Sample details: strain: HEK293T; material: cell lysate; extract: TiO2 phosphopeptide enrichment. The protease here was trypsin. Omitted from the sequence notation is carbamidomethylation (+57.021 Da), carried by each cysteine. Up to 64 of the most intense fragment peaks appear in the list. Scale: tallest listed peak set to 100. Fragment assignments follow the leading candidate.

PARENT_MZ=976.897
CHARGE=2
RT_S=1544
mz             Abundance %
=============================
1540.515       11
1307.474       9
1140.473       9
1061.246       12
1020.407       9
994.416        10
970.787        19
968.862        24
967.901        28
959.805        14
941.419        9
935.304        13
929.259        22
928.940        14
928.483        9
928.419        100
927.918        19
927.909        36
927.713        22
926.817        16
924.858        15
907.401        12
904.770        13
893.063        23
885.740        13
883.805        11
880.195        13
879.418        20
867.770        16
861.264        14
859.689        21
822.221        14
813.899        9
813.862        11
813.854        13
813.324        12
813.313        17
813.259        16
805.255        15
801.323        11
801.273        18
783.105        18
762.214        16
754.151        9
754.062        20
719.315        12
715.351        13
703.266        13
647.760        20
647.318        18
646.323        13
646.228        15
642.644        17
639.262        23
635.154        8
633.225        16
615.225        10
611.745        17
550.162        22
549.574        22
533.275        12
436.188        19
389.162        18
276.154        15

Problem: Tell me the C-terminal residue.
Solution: K, that is, lysine.

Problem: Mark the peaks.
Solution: 276.154 [y2], 436.188 [y3], 646.323 [y5], 813.324 [y6], 941.419 [y7], 389.162 [b4], 633.225 [b6], 1140.473 [b10], 1307.474 [b11], 715.351 [y6-H3PO4], 615.225 [b6-H2O], 801.323 [b8-H3PO4], 927.918 [prec-H3PO4^2+], 967.901 [prec-H2O^2+]

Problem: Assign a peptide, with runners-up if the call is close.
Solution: ATSEEDVS[+79.9663]IKS[+79.9663]PICEK, probability 85%